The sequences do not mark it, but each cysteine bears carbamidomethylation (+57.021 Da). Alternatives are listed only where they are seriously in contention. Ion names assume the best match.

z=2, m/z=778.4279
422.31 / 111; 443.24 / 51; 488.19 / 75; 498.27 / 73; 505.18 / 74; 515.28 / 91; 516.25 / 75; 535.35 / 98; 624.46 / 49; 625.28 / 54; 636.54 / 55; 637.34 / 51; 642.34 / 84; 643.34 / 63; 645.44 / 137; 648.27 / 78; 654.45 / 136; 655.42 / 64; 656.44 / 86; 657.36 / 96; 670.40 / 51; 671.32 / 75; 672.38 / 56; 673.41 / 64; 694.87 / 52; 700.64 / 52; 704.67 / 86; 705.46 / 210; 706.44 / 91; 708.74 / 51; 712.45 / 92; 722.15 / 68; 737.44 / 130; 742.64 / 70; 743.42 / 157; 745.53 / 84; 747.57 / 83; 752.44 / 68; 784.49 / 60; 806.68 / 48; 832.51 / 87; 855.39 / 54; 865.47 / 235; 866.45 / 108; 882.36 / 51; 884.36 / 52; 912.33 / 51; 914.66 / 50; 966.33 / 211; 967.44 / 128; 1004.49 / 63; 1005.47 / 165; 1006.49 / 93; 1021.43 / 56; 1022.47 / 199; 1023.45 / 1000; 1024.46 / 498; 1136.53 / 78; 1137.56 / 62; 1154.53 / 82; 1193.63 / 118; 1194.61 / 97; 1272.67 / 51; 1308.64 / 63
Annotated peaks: 1023.45 -> y10, 1024.46 -> y10 isotope, 865.47 -> y8, 705.46 -> y7, 1005.47 -> y10-H2O, 645.44 -> y13-H2O^2, 654.45 -> y13^2, 1193.63 -> y12, 422.31 -> y4, 866.45 -> y8 isotope, 535.35 -> y5, 1194.61 -> y12 isotope, 515.28 -> b5-H2O, 706.44 -> y7 isotope, 505.18 -> a5, 673.41 -> b7-H2O, 1004.49 -> b10-NH3, 1021.43 -> b10
Best hit: FTNGLGTCGLLSALK(+4)
Conf.: 99%
Modified residues: a SILAC label on K15 | Theoretical neutral mass: 1554.8378 Da | Precursor error: +2.2 ppm | Matched intensity: 49% | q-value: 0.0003 | Organism: Homo sapiens

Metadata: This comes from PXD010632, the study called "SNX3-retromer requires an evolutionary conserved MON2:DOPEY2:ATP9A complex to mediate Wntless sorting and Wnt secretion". Sample species: Homo sapiens. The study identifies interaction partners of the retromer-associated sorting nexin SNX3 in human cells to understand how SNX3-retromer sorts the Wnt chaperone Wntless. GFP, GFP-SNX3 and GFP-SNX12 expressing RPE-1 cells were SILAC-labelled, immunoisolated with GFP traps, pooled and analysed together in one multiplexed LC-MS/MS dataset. Sample details: strain: RPE-1; material: cell lysate; extract: GFP nanotrap immunoprecipitation; silac channels: GFP (light), GFP-SNX3 (medium), GFP-SNX12 (heavy). For digestion, trypsin was used. Precursors were fragmented using CID; instrument: LTQ Orbitrap Velos. Fragment masses are of low resolution, good to about 0.5 m/z.